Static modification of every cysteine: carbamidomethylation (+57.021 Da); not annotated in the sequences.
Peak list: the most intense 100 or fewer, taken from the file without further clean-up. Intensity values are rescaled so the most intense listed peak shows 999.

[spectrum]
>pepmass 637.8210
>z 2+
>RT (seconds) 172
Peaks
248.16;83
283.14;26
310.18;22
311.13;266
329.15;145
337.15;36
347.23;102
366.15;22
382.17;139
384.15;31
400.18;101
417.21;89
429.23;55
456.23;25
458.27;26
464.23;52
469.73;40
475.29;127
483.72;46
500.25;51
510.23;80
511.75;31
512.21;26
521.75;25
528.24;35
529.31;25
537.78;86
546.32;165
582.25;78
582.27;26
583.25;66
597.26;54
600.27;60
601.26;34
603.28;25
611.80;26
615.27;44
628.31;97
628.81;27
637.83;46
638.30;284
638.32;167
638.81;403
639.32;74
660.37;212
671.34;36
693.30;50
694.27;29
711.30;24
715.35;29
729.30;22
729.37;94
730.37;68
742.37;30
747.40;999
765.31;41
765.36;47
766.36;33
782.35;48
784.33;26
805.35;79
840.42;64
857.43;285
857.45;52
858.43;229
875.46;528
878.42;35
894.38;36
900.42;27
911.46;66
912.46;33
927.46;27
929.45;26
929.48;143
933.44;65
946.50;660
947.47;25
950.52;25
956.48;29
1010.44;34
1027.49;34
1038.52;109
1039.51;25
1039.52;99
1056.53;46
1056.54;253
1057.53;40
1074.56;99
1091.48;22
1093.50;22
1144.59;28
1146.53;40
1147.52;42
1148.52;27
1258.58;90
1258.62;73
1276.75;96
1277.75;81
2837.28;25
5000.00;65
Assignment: EAQAQSNAQVTK
Confidence: 0.99
Theoretical neutral mass: 1273.6262 Da; Intensity explained: 52%; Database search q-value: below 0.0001; Observed mass: 1273.627 Da
Annotated peaks: 248.16 y2, 311.13 b3-H2O, 329.15 b3, 347.23 y3, 382.17 b4-H2O, 400.18 b4, 429.23 y8-H2O²⁺, 458.27 y4-NH3, 475.29 y4, 500.25 a5, 510.23 b5-H2O, 528.24 b5, 529.31 y5-NH3, 537.78 y10²⁺, 546.32 y5, 597.26 b6-H2O, 615.27 b6, 660.37 y6, 711.30 b7-H2O, 747.40 y7, 782.35 b8-H2O, 857.45 y8-H2O, 875.46 y8, 929.48 y9-NH3, 946.50 y9, 1010.44 b10-NH3, 1027.49 b10, 1056.54 y10-H2O, 1074.56 y10

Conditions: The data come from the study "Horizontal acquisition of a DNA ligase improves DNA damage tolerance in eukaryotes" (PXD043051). The material is from Adineta vaga. Sample details: material: whole animal soluble protein extract. Digestion protease: trypsin. Run on timsTOF Pro.